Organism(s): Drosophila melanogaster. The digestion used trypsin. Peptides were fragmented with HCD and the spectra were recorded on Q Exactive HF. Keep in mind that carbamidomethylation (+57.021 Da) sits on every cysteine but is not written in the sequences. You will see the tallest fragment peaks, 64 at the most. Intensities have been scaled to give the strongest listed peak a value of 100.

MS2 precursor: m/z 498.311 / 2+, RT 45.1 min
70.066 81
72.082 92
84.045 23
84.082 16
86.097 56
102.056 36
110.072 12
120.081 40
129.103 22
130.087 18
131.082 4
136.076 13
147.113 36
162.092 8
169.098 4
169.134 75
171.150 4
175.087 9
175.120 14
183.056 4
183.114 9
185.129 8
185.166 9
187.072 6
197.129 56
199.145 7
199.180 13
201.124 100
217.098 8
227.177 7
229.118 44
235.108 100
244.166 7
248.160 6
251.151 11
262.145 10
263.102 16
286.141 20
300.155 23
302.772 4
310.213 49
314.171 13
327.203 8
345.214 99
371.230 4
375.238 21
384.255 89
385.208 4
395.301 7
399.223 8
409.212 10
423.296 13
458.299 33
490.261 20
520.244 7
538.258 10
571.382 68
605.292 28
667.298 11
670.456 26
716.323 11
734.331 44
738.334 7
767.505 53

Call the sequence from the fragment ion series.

Precursor record: m/z 498.311 | charge 2+ | neutral mass 994.607 Da.

For the y series, read from the C-terminus and start from water plus a proton (19.018):
y1 147.113: +128.095 = K
y2 248.160: +101.047 = T
y3 345.214: +97.054 = P
y4 458.299: +113.085 = L/I
y5 571.382: +113.083 = L/I
y6 670.456: +99.074 = V
y7 767.505: +97.049 = P
Between the last y ion and the whole peptide (MH+): 228.11 = possibly D + L/I, or E + V, or M + P (order not shown)

Result: [gap 228.11]PVLLPTK, incomplete where a mass is shown. I and L are not distinguished.

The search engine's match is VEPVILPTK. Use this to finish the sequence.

- VE: calculated 228.111, observed 228.11
Peptide mass: 994.606 Da (calculated).

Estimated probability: 99%
Annotation: {"147.113": "y1", "248.160": "y2", "345.214": "y3", "458.299": "y4", "571.382": "y5", "670.456": "y6", "767.505": "y7", "384.255": "y7^2+", "229.118": "b2", "129.103": "y1-H2O", "130.087": "y1-NH3", "327.203": "y3-H2O", "201.124": "a2", "169.134": "internal PV-CO", "197.129": "internal PV", "199.180": "internal IL-CO", "227.177": "internal IL", "310.213": "internal PVI", "423.296": "internal PVIL", "70.066": "Imm-P", "72.082": "Imm-V", "84.045": "Imm-E-H2O", "84.082": "Imm-K-NH3", "86.097": "Imm-L/I", "102.056": "Imm-E"}